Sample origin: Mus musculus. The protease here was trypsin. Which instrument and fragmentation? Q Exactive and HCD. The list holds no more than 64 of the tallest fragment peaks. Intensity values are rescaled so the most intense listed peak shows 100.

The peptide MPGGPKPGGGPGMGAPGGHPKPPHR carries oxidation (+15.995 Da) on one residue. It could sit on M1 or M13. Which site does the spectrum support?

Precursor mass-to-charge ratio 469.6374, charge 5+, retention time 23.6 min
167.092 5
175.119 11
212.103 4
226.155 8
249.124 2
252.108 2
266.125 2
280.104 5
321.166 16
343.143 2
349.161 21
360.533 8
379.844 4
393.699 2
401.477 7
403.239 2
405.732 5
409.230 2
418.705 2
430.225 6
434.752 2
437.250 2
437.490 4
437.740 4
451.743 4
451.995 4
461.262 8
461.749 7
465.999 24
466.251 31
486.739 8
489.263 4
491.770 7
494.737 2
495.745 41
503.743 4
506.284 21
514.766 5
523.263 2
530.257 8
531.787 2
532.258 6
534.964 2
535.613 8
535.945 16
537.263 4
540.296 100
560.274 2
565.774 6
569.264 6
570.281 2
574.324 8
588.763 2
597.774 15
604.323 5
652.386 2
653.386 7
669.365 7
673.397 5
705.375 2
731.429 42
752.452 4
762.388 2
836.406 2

The modification is placed on M13, which gives MPGGPKPGGGPGM[+15.9949]GAPGGHPKPPHR. The site that agrees with b10²⁺ at 418.705, b12²⁺ at 495.745 and b10 at 836.406 is M13 and not M1.

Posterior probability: 95%
Annotated peaks:
- 175.119: y1
- 409.230: y3
- 506.284: y4
- 731.429: y6
- 434.752: y7²⁺
- 491.770: y9²⁺
- 540.296: y10²⁺
- 360.533: y10³⁺
- 604.323: y12²⁺
- 343.143: b4
- 836.406: b10
- 418.705: b10²⁺
- 495.745: b12²⁺
- 569.264: b13²⁺
- 597.774: b14²⁺
- 489.263: y4-NH3
- 531.787: y10-NH3²⁺
- 486.739: b12-H2O²⁺
- 588.763: b14-H2O²⁺
- 212.103: PGG internal
- 226.155: PK internal
- 252.108: GGH internal
- 349.161: PGGH internal
- 437.250: PGGPK internal